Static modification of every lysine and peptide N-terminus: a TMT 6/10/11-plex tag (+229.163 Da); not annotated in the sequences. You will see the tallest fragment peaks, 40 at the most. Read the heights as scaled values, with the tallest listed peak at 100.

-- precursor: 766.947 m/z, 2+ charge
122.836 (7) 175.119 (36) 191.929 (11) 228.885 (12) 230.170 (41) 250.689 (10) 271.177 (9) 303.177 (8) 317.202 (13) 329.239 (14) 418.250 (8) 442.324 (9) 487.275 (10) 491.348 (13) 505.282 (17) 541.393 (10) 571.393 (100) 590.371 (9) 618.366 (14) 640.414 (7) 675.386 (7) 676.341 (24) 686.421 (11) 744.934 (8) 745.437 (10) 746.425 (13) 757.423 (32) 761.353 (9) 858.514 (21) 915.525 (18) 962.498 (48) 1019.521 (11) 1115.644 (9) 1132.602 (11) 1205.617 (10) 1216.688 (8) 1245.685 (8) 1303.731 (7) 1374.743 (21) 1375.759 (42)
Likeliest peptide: STSIGATN[+0.9840]GLLIR (secure)
Modified residues: deamidation on N8
Molecular formula: C63[13C]4H118N17[15N]O22
Intensity explained: 58%
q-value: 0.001
Order taken from the database: none
Peak labels:
571.39: y5
962.50: b8
230.17: cleaved tag
175.12: y1
915.53: y9
505.28: b3
618.37: b4
746.43: b6
317.20: b1
1019.52: b9
1132.60: b10
686.42: y6
487.28: b3-H2O
271.18: y2-NH3
1115.64: y11
590.37: a4
1245.69: b11
418.25: b2
1216.69: y12
675.39: b5

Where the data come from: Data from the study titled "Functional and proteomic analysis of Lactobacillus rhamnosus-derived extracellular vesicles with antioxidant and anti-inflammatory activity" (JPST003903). The sample analysed here came from Lacticaseibacillus rhamnosus. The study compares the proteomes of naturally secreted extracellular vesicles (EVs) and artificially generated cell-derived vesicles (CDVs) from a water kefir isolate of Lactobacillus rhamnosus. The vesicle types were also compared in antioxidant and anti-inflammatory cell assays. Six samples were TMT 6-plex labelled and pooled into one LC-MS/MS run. Experimental condition: strain: BS-Pro-8 (KCTC 15876BP); material: bacterial vesicles (extracellular vesicles and cell-derived vesicles, pooled); method: TMT 6-plex, nano-LC C18, Orbitrap Exploris 480; tmt channels: extracellular vesicles and cell-derived vesicles. Peptides were produced with trypsin as the protease. Fragment ions were generated by HCD.